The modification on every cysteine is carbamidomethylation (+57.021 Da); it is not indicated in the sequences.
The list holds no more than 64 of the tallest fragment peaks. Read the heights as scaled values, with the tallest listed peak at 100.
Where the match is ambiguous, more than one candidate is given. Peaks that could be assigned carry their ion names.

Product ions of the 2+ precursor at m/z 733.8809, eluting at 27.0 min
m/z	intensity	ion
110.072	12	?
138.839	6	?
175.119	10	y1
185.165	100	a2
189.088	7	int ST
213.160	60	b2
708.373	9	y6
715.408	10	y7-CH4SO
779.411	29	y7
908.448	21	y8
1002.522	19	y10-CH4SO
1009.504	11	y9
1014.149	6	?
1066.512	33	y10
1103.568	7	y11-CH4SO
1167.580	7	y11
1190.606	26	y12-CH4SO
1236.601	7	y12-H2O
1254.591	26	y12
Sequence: LVSTGTEATM(+15.99)TAIR
How sure: 99%
Molecular formula: C60H107N17O23S; Theoretical neutral mass: 1465.7446 Da; Explained intensity: 94%; Cleavages seen: 8 of 13; Order not fixed by the main ion series: L1-V2, T9-I13

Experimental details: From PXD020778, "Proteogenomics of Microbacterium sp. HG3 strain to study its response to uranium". Source species: Microbacterium sp. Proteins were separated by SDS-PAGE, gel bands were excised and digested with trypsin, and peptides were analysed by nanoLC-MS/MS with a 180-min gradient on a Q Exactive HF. Experimental condition: strain: HG3. Digestion: trypsin. Acquisition was done on Q Exactive HF.